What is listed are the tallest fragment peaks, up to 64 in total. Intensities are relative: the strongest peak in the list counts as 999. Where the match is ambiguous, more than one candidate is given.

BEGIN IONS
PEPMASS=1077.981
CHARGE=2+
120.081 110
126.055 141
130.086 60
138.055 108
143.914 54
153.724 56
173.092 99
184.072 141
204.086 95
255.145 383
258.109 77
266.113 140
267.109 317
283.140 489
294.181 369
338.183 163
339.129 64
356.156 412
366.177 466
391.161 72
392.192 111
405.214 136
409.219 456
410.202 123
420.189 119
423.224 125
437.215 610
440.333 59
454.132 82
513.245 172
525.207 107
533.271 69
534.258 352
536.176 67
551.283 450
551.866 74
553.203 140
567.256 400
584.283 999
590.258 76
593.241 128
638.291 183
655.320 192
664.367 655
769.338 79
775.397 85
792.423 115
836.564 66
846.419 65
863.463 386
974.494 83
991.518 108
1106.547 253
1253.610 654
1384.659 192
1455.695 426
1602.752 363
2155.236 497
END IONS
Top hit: ATS[+79.9663]NVFAMFDQAQIQEFK - good, 85%; AT[+79.9663]SNVFAMFDQAQIQEFK - speculative, 10%
The site of the modification is ambiguous.
Modifications: phosphorylation on S3
Calculated monoisotopic mass: 2153.9493 Da
Intensity explained: 46%
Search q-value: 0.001
Observed mass: 2153.947 Da
Residues the ladder does not order: A1-T2, S3-N4, F17-K18
Identified fragments, taking the likeliest candidate: 120.081 [immonium F], 130.086 [y1-NH3], 173.092 [b2], 258.109 [int. QE], 294.181 [y2], 356.156 [b4-H3PO4], 391.161 [int. FDQ], 405.214 [y3-H2O], 423.224 [y3], 454.132 [b4], 525.207 [a5], 533.271 [y4-H2O], 534.258 [y4-NH3], 536.176 [b5-NH3], 551.283 [y4], 553.203 [b5], 664.367 [y5], 775.397 [y6-NH3], 792.423 [y6], 863.463 [y7], 974.494 [y8-NH3], 991.518 [y8], 1106.547 [y9], 1253.610 [y10], 1384.659 [y11], 1455.695 [y12], 1602.752 [y13]

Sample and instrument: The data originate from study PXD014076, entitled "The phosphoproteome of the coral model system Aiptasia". Sampled organism(s): Exaiptasia diaphana. The proteins were cleaved with trypsin. Fragments with a clear isotope pattern were recalculated as singly charged ions.